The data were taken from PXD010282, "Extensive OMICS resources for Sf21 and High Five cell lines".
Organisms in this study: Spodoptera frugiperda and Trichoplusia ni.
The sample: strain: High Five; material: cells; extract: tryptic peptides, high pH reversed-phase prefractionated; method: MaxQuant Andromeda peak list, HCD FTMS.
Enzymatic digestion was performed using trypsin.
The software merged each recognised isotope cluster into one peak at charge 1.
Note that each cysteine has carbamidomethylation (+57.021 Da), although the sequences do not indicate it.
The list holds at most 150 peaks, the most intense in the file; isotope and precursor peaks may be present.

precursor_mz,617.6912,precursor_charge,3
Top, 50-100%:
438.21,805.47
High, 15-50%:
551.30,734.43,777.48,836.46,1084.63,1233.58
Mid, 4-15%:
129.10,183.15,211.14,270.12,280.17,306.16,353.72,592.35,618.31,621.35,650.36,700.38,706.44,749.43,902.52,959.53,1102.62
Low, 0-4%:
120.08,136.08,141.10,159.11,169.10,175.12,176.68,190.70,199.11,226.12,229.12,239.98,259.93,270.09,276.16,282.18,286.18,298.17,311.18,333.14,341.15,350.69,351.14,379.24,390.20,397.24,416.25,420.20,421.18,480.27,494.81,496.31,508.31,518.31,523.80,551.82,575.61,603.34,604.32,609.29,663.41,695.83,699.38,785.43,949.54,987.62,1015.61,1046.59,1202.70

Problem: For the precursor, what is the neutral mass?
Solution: Mass (neutral) 1850.052 Da, computed as (m/z − 1.00728) × 3.

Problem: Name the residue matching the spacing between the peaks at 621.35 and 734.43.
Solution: Measured gap 113.08 versus residue mass 113.08: a match to leucine or isoleucine (L/I).

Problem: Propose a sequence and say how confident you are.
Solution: APARPGAIAPLSVVIPAHN
Estimated probability: 99%
Runners-up: -

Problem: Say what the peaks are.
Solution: 805.47 is b9 | 438.21 is y4 | 734.43 is b8 | 836.46 is y8 | 551.30 is y5 | 1084.63 is b12-H2O | 777.48 is a9 | 650.36 is y6 | 270.12 is y2 | 280.17 is int(PLS-H2O) | 902.52 is b10 | 706.44 is a8 | 183.15 is int(PL-CO) | 621.35 is b7 | 211.14 is int(PL) | 306.16 is int(PAH) | 592.35 is b13-H2O++ | 749.43 is y7 | 1015.61 is b11 | 298.17 is int(PLS) | 523.80 is y10++ | 496.31 is int(PLSVV) | 551.82 is b12++ | 341.15 is y3 | 226.12 is int(PGA) | 949.54 is y9 | 397.24 is int(PLSV) | 141.10 is a2 | 311.18 is b7++ | 508.31 is b11++ | 604.32 is b7-NH3 | 987.62 is a11 | 420.20 is y4-H2O | 603.34 is b7-H2O | 286.18 is int(SVV) | 421.18 is y4-NH3 | 282.18 is int(IAP) | 169.10 is b2

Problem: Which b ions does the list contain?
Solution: b2, b7, b8, b9, b10, b11 and b12.

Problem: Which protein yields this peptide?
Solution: 60S acidic ribosomal protein P0 (LOC118262435, Q8WQJ2, Spodoptera frugiperda), residues 109 to 127 (other genes whose proteins hold it: 1).